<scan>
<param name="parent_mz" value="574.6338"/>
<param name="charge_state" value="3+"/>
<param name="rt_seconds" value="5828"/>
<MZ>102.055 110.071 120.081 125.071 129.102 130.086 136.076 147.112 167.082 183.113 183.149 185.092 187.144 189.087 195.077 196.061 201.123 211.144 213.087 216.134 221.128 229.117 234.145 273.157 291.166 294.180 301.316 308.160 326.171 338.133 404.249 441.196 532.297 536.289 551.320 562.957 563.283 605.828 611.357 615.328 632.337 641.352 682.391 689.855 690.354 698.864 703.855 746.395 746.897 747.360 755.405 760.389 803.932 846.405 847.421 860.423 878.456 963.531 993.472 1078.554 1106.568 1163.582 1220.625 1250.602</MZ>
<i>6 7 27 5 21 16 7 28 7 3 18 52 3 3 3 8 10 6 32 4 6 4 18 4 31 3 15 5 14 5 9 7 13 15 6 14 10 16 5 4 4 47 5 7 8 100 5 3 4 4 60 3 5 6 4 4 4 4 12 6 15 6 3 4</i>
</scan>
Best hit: DPLDAFARGEVFIGSK - 0.99
Chemical formula: C78H120N20O24 | Precursor mass error: +0.7 ppm | Bonds covered: 11 of 15 | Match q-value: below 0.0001 | From protein: ArfGAP with dual PH domains 1 (Adap1, E9PY16) | Protein's organism: Mus musculus
Fragment ions:
| m/z | ion |
|---|---|
| 102.055 | Imm-E |
| 120.081 | Imm-F |
| 129.102 | y1-H2O |
| 130.086 | y1-NH3 |
| 147.112 | y1 |
| 183.149 | int. PL-CO |
| 185.092 | a2 |
| 195.077 | b2-H2O |
| 201.123 | int. LD-CO |
| 211.144 | int. PL |
| 213.087 | b2 |
| 216.134 | y2-H2O |
| 229.117 | int. LD |
| 234.145 | y2 |
| 273.157 | y3-H2O |
| 291.166 | y3 |
| 308.160 | b3-H2O |
| 326.171 | b3 |
| 404.249 | y4 |
| 441.196 | b4 |
| 532.297 | y10 2+ |
| 536.289 | y15 3+ |
| 551.320 | y5 |
| 605.828 | y11 2+ |
| 641.352 | y12 2+ |
| 689.855 | y13-H2O 2+ |
| 690.354 | y13-NH3 2+ |
| 698.864 | y13 2+ |
| 746.395 | y14-H2O 2+ |
| 746.897 | y14-NH3 2+ |
| 755.405 | y14 2+ |
| 803.932 | y15 2+ |

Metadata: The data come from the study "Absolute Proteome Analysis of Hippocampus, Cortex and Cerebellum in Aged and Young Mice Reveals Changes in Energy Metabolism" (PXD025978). Source organism: Mus musculus. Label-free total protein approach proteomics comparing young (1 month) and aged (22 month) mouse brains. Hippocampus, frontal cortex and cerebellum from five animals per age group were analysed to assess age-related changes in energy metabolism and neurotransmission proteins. Recorded for this sample: strain: C57BL/10J; extract: SDS lysate, MED FASP LysC and trypsin digest. The proteins had been digested by trypsin. Mass spectrometer Q Exactive HF, fragmentation HCD.